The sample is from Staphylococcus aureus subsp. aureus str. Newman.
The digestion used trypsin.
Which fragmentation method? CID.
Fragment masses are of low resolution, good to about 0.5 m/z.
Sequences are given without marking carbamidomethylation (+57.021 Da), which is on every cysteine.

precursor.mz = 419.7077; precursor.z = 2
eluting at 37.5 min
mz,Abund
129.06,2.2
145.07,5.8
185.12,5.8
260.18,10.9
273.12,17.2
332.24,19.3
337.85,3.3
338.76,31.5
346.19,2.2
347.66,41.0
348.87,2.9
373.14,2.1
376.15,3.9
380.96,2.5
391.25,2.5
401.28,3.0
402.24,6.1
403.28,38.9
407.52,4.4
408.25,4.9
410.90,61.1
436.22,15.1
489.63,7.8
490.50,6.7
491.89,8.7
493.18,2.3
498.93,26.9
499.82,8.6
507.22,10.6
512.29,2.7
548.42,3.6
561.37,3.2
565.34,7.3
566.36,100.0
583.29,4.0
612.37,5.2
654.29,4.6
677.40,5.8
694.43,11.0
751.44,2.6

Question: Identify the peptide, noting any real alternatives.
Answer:
1. SGQYAFR[+10.0083] (99%)

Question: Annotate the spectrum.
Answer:
- b2, 145.07
- y1, 185.12
- b3, 273.12
- y2, 332.24
- y5(2+), 347.66
- y3, 403.28
- a4, 408.25
- precursor-H2O(2+), 410.90
- b4, 436.22
- b5, 507.22
- y4, 566.36
- b6, 654.29
- y5-NH3, 677.40
- y5, 694.43
- y6, 751.44

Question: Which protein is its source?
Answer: Large ribosomal subunit protein bL20 (rplT, A6QHL2), residues 42 to 48.

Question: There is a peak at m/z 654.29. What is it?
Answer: At m/z 654.29 the ion is b6, which denotes the first 6 residues (SGQYAF), charge 1+.